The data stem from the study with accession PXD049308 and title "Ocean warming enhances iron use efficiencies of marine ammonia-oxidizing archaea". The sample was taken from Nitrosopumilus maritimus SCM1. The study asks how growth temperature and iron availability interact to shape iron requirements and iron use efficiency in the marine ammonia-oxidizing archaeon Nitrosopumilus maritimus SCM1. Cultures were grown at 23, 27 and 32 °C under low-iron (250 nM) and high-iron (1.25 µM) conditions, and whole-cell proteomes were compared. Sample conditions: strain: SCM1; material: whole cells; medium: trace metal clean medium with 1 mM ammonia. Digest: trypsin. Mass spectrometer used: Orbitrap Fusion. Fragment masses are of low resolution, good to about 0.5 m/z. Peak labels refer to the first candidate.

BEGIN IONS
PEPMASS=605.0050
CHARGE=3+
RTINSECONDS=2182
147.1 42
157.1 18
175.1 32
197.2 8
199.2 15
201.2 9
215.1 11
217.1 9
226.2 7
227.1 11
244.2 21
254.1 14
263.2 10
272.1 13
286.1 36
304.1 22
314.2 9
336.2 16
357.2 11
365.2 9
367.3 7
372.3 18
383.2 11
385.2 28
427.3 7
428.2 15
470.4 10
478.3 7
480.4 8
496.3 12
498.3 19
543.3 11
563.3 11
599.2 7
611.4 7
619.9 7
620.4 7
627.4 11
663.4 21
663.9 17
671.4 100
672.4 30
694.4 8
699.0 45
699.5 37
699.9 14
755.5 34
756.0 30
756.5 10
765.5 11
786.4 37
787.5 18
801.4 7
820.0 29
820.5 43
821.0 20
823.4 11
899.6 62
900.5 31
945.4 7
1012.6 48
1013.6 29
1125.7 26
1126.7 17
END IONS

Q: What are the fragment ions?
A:
mz,ion
147.1,y1
157.1,b2-H2O
175.1,b2
226.2,y2-H2O
244.2,y2
286.1,b3-H2O
304.1,b3
336.2,y6++
372.3,y3
470.4,b5-H2O or y4-NH3
599.2,prec-H2O+++
619.9,y11++
663.4,y12++
671.4,y6
672.4,y6 isotope
699.0,y13++
755.5,y14++
786.4,y7
787.5,y7 isotope
801.4,b8
820.0,y15++
899.6,y8
900.5,y8 isotope
1012.6,y9
1013.6,y9 isotope
1125.7,y10
1126.7,y10 isotope

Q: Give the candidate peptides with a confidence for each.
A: {"SSEIASLLIIDPSDKPK": 0.99}

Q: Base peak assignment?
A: The ion observed at m/z 671.4 is y6. It represents the last 6 residues (PSDKPK), charge 1+.

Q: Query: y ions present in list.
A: y1, y2, y3, y6, y7, y8, y9, y10, y11, y12, y13, y14 and y15.

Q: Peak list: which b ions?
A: b2, b3 and b8.

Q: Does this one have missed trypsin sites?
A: No, none.